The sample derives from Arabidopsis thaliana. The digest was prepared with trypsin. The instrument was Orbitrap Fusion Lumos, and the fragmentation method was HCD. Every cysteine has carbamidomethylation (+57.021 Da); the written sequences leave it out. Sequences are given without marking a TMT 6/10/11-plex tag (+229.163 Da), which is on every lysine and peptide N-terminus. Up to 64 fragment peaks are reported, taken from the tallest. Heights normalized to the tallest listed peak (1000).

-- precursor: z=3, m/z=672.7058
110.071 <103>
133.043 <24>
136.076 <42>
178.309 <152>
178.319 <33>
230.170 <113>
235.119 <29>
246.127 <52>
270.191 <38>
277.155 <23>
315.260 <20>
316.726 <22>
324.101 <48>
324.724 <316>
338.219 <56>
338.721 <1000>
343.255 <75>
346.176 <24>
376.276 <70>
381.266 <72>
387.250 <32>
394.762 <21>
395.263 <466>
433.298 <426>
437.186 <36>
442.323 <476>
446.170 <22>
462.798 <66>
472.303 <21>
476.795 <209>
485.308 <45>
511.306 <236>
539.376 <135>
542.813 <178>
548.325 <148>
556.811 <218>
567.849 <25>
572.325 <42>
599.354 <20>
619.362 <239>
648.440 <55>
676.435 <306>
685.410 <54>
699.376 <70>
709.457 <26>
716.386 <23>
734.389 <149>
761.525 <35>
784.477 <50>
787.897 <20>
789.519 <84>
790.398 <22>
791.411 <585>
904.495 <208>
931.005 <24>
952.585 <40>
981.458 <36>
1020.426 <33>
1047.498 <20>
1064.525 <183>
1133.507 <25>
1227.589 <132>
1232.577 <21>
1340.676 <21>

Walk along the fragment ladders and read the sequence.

The precursor sits at m/z 672.7058 with charge 3+, so the neutral mass is 2015.096 Da.

With water plus a proton (19.018) as the starting point, the y ladder from the C-terminus reads:
y1 376.276: +357.258 = K(+229.16)
y2 433.298: +57.022 = G
y3 548.325: +115.027 = a mass that would fit D
y4 619.362: +71.037 = A
y5 734.389: +115.027 = D
y6 791.411: +57.022 = G
y7 904.495: +113.084 = L/I
y8 1064.525: +160.030 = C(+57.02)
y9 1227.589: +163.064 = Y
y10 1340.676: +113.087 = L/I
Last y ion to MH+: 675.43 = residues left unassigned

We read the b series from the N-terminus, starting from a proton (1.007):
b1 343.255: +342.248 = L/I with the terminal +229.16
b2 442.323: +99.068 = V
b3 539.376: +97.053 = P
b4 676.435: +137.059 = H
b5 789.519: +113.084 = L/I
b6 952.585: +163.066 = Y

These singly charged ions give only part of the sequence: LVPHLYCLGDA(115.027 Da)GK. I and L are not distinguished.

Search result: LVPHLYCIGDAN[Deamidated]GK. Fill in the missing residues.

Gap 115.027 -> N[Deamidated] (115.027)
The peptide's calculated mass is 2015.092 Da.

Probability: 99%
Marked peaks: Imm-H 110.071, Imm-C(cam) 133.043, Imm-Y 136.076, tag ion 230.170, int. PH 235.119, int. LY 277.155, a(1) 315.260, int. YC 324.101, b(4) 2+ 338.721, b(1) 343.255, y(1) 376.276, b(5) 2+ 395.263, y(2) 433.298, int. LYC 437.186, b(2) 442.323, int. CIGD 446.170, b(6) 2+ 476.795, b(3) 539.376, y(3) 548.325, b(7) 2+ 556.811, y(4) 619.362, a(4) 648.440, b(4) 676.435, b(10) 2+ 699.376, y(5) 734.389, a(5) 761.525, y(12) 2+ 787.897, b(5) 789.519, y(6) 791.411, y(7) 904.495, b(6) 952.585, y(8)-NH3 1047.498, y(8) 1064.525, y(9) 1227.589, y(10) 1340.676